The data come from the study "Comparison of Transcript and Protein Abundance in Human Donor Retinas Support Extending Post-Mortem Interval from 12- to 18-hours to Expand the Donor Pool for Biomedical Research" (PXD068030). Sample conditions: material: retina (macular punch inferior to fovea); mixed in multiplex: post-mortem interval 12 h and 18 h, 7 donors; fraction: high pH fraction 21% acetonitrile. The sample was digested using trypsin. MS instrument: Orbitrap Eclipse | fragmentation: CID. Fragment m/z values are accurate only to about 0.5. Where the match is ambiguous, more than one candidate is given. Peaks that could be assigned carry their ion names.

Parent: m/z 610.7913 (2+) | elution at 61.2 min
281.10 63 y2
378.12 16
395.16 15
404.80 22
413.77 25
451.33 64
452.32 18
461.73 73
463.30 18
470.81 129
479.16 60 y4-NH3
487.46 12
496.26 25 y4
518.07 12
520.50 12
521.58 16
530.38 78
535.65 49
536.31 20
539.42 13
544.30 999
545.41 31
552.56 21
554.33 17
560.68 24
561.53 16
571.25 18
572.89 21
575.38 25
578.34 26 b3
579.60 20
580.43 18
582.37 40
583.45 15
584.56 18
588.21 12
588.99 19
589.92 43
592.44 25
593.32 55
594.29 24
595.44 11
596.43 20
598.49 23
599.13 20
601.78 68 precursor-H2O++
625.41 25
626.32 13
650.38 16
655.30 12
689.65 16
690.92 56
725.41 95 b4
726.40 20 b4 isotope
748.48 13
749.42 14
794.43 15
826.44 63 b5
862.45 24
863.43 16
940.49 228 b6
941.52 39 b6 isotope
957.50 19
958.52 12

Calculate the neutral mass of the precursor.
1219.568 Da, the result of (m/z minus 1.00728) times 2.

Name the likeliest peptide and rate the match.
[TMTpro]-SADFTNFD - very high

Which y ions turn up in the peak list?
y2 and y4.

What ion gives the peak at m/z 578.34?
At m/z 578.34: b3, corresponding to the first 3 residues (SAD), charge 1+.

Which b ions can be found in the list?
b3, b4, b5 and b6.